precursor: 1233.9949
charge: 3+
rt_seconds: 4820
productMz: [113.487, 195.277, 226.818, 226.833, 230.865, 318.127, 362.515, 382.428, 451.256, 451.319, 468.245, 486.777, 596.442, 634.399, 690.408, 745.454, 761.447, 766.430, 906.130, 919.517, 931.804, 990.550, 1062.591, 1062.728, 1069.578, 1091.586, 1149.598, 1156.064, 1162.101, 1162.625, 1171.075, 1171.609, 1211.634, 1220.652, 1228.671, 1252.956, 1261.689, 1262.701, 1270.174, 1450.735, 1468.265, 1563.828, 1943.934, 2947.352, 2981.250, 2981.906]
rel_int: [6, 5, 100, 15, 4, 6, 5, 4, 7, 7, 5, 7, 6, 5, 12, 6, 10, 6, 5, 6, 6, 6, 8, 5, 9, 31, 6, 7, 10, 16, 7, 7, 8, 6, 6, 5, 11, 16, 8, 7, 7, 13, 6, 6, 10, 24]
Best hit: [+304.2071]-AGSGLAGTAASSSAGIPAEVAAHTVVAPLDDEAK[+304.2071]
Assignment confidence: fairly confident
PTMs: a TMTpro tag on the N-terminus and a TMTpro tag on K34 | Elemental formula: C147[13C]14H265N39[15N]4O55 | Intensity explained: 31% | Cleavages seen: 11 of 33 | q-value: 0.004 | Source protein: Glutamate-1-semialdehyde 2,1-aminomutase (hemL, Q6MHT9) | Location: 155-188 | Organism: Bdellovibrio bacteriovorus | Observed mass: 3698.963 Da
Matched peaks: 451.319 [y1], 468.245 [internal PAEVA], 690.408 [b5], 761.447 [b6], 766.430 [y4], 919.517 [b8], 990.550 [b9], 1091.586 [y7], 1162.625 [y8], 1261.689 [y9], 1262.701 [y9 isotope], 1450.735 [b15], 1563.828 [b16]

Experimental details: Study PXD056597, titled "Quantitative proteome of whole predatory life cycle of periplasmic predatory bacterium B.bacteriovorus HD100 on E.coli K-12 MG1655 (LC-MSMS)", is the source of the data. The sample derives from Bdellovibrio bacteriovorus HD100. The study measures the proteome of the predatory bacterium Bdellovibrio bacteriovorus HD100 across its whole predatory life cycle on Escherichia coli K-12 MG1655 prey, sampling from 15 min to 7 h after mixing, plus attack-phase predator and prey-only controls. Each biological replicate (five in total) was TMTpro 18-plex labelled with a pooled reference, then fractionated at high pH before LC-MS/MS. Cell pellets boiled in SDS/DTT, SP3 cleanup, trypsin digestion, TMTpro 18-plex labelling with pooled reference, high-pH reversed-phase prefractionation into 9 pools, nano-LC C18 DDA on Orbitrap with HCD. The sample: strain: HD100 and K-12 MG1655; material: cell pellet; genotype: wild type; medium: Ca/HEPES buffer. Digestion: trypsin. Source instrument: Orbitrap Fusion Lumos.